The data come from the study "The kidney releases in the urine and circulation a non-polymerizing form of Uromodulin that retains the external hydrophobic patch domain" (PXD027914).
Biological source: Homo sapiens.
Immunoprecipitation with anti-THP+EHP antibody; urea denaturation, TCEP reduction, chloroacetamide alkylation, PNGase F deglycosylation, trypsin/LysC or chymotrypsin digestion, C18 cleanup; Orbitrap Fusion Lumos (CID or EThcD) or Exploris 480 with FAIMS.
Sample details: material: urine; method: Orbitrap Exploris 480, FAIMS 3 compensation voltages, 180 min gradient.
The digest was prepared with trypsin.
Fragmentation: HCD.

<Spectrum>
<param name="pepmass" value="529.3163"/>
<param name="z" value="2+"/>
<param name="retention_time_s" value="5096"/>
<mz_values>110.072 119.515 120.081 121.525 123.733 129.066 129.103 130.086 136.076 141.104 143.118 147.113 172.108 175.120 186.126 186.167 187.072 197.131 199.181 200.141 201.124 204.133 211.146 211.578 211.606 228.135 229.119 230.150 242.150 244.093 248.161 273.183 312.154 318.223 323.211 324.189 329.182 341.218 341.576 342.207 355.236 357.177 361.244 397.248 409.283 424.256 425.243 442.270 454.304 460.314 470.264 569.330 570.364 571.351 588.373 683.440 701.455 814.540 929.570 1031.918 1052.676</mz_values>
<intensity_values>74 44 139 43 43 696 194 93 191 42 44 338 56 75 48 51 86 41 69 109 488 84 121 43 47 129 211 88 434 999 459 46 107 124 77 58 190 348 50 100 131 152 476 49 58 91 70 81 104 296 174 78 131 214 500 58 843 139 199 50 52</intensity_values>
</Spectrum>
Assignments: 147.11 (y(1) +K), 248.16 (y(2) +T), 361.24 (y(3) +L), 460.31 (y(4) +V), 588.37 (y(5) +Q), 701.46 (y(6) +L), 814.54 (y(7) +L), 929.57 (y(8) +D), 129.07 (b(2) +GA), 244.09 (b(3) +D), 357.18 (b(4) +L), 470.26 (b(5) +L), 129.10 (y(1)-H2O), 130.09 (y(1)-NH3), 230.15 (y(2)-H2O), 570.36 (y(5)-H2O), 571.35 (y(5)-NH3), 683.44 (y(6)-H2O), 329.18 (a(4)), 187.07 (int(AD)), 200.14 (int(QV-CO)), 201.12 (int(DL-CO)), 228.14 (int(QV)), 229.12 (int(DL)), 242.15 (int(LQ)), 341.22 (int(LQV)), 355.24 (int(LLQ)), 454.30 (int(LLQV))
Peptide: GADLLQVLTK
Probability correct: 99%
Modified residues: none; Elemental formula: C47H84N12O15; Calculated mass: 1056.6179 Da; Precursor mass error: +0.1 ppm; Matched intensity: 78%; Bonds covered: 8 of 9; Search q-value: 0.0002; Neutral mass: 1056.618 Da